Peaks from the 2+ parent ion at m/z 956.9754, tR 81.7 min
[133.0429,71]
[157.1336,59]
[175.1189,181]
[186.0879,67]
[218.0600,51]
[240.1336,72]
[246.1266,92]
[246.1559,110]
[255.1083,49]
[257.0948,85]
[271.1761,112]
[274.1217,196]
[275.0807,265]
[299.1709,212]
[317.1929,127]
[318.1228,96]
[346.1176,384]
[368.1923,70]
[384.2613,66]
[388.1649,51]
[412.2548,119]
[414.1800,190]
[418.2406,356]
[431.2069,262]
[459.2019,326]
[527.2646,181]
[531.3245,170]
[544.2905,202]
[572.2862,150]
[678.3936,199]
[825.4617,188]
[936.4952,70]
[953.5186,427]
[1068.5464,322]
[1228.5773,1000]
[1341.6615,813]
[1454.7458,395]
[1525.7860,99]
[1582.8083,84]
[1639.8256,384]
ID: LC(+57.02)GGALLC(+57.02)DQFFITAAR, probability 99%
Modifications: carbamidomethylation on C2 and carbamidomethylation on C8; Molecular formula: C84H133N23O24S2; Monoisotopic mass: 1911.9335 Da; Precursor error: +1.4 ppm; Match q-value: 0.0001; Observed mass: 1911.936 Da; Residues whose order the peaks leave open: L1-C2
Interpreted peaks:
133.0429 → imm. C(cam)
175.1189 → y1
186.0879 → internal GGA
218.0600 → internal C(+57.02)G
246.1266 → a2
246.1559 → y2
274.1217 → b2
275.0807 → internal C(+57.02)GG
299.1709 → internal GGAL
317.1929 → y3
346.1176 → internal C(+57.02)GGA
388.1649 → b4
418.2406 → y4
431.2069 → a5
459.2019 → b5
531.3245 → y5
544.2905 → a6
572.2862 → b6
678.3936 → y6
825.4617 → y7
936.4952 → y8-17
953.5186 → y8
1068.5464 → y9
1228.5773 → y10
1341.6615 → y11
1454.7458 → y12
1525.7860 → y13
1582.8083 → y14
1639.8256 → y15

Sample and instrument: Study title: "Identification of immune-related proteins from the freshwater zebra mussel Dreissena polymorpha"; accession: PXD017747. The sample analysed here came from Dreissena polymorpha. Protease for the digest: trypsin. Acquisition instrument: Q Exactive HF.